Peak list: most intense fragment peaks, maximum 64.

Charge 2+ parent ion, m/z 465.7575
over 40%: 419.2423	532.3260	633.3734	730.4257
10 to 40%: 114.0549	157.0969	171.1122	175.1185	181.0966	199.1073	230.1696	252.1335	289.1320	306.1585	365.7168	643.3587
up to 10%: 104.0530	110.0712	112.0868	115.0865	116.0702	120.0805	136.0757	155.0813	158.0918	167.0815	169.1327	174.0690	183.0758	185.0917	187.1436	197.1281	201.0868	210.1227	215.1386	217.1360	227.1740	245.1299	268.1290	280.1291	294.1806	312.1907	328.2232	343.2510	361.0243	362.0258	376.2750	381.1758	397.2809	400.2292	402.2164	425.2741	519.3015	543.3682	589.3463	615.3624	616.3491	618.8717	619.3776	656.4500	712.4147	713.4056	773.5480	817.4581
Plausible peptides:
1. (+42.01)-ASPTLLMR (99%)
Chemical formula: C40H71N11O12S | Calculated monoisotopic mass: 929.5004 Da | Mass error: +0.0 ppm | Backbone bonds with an ion: 7 of 7 | Neutral mass: 929.500 Da | Residues whose order the peaks leave open: none
Annotation:
| m/z | ion |
|---|---|
| 104.05 | M immonium |
| 112.09 | R-17 immonium |
| 114.05 | b1 |
| 157.10 | internal SP-28 |
| 158.09 | y1-17 |
| 167.08 | internal SP-18 |
| 171.11 | internal PT-28 |
| 175.12 | y1 |
| 181.10 | internal PT-18 |
| 183.08 | b2-18 |
| 185.09 | internal SP |
| 187.14 | internal TL-28 |
| 197.13 | internal TL-18 |
| 199.11 | internal PT |
| 201.09 | b2 |
| 215.14 | internal TL |
| 217.14 | internal LM-28 |
| 227.17 | internal LL |
| 245.13 | internal LM |
| 280.13 | b3-18 |
| 289.13 | y2-17 |
| 294.18 | internal PTL-18 |
| 306.16 | y2 |
| 312.19 | internal PTL |
| 328.22 | internal TLL |
| 365.72 | y6^2+ |
| 381.18 | b4-18 |
| 400.23 | y7-18^2+ |
| 402.22 | y3-17 |
| 419.24 | y3 |
| 425.27 | internal PTLL |
| 532.33 | y4 |
| 615.36 | y5-18 |
| 616.35 | y5-17 |
| 633.37 | y5 |
| 712.41 | y6-18 |
| 713.41 | y6-17 |
| 730.43 | y6 |
| 817.46 | y7 |

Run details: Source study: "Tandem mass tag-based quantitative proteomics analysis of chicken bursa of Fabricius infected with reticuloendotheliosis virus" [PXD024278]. In terms of species, the sample is from Gallus gallus. The sample was digested using trypsin. MS/MS on Q Exactive Plus, fragmentation by HCD.